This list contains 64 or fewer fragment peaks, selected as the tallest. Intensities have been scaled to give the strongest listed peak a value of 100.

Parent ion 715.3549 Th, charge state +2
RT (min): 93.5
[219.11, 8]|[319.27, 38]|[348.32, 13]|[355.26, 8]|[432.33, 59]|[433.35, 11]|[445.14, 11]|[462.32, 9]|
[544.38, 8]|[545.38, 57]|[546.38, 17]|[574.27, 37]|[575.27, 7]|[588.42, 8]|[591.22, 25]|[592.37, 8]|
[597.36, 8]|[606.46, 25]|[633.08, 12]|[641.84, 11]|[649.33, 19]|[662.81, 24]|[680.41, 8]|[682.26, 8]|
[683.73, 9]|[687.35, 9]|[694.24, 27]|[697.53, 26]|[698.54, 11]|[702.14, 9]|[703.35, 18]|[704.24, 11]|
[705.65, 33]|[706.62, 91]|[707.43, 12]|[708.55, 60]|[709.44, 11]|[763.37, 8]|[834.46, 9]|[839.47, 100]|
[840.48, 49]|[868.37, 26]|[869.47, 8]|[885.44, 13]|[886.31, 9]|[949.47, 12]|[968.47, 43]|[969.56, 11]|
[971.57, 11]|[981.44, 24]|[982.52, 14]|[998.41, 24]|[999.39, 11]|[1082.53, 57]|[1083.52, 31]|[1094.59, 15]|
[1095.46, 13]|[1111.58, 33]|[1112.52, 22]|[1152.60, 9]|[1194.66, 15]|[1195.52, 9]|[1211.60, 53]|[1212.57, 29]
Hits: {"FAENEMYIITAK": "99%"}
Chemical formula: C65H100N14O20S
Monoisotopic mass: 1428.6959 Da
Error: -0.5 ppm
Matched intensity: 72%
Order not shown by the fragments: T10-K12
Identified fragments: 839.47 [y7]; 706.62 [precursor-H2O++]; 708.55 [y6]; 432.33 [y4]; 545.38 [y5]; 1082.53 [y9]; 1211.60 [y10]; 840.48 [y7 isotope]; 968.47 [y8]; 319.27 [y3]; 574.27 [b5-NH3]; 1111.58 [b9]; 1083.52 [y9 isotope]; 868.37 [b7-NH3]; 591.22 [b5]; 606.46 [y10++]; 981.44 [b8-NH3]; 998.41 [b8]; 1112.52 [b9 isotope]; 546.38 [y5 isotope]; 1094.59 [b9-NH3]; 982.52 [b8-NH3 isotope]; 885.44 [b7]; 999.39 [b8 isotope]; 433.35 [y4 isotope]; 969.56 [y8 isotope]; 709.44 [y6 isotope]; 445.14 [b4-NH3]; 641.84 [y11++]; 886.31 [b7 isotope]; 462.32 [b4]; 592.37 [b5 isotope]; 219.11 [b2]; 869.47 [b7-NH3 isotope]; 575.27 [b5-NH3 isotope]

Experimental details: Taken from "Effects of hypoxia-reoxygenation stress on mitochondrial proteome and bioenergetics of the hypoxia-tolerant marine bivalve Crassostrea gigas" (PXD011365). Organism(s): Magallana gigas. Conditions of this sample: material: gill mitochondria; extract: phosphoprotein-enriched mitochondrial proteins. The protease used was trypsin. Fragment ions were generated by CID. Expect fragment mass errors of up to 0.5 m/z.